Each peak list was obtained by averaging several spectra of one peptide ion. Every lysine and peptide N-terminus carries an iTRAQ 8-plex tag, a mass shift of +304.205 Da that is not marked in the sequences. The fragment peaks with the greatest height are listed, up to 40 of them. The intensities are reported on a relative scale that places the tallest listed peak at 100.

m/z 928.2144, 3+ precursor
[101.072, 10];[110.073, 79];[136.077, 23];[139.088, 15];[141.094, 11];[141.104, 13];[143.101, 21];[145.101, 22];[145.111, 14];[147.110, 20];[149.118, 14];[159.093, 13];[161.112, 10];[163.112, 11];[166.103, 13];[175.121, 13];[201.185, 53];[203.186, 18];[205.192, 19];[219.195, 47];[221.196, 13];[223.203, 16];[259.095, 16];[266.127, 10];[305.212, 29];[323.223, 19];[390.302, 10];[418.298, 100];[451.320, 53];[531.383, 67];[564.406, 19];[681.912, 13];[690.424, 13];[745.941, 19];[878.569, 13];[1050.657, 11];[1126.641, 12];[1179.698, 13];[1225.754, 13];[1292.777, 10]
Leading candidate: LIPAAVEGGLHQIETASGAVLK
How sure: 90%
Modifications: only the fixed ones; Elemental formula: C111[13C]14H212N32[15N]2O36; Theoretical neutral mass: 2781.6214 Da; Share of listed intensity explained: 53%; Species: Escherichia coli
Fragment matches:
ion	m/z
imm. Q	101.07
imm. H	110.07
internal-HQ	266.13
tag ion	305.21
a1	390.30
b1	418.30
y1	451.32
b2	531.38
y2	564.41
b11++	681.91
b12++	745.94
y6	878.57
y8	1050.66
y20++	1126.64
y9	1179.70
b10	1225.75
y10	1292.78

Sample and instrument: The sample originates from Escherichia coli. The spectra were recorded with HCD fragmentation.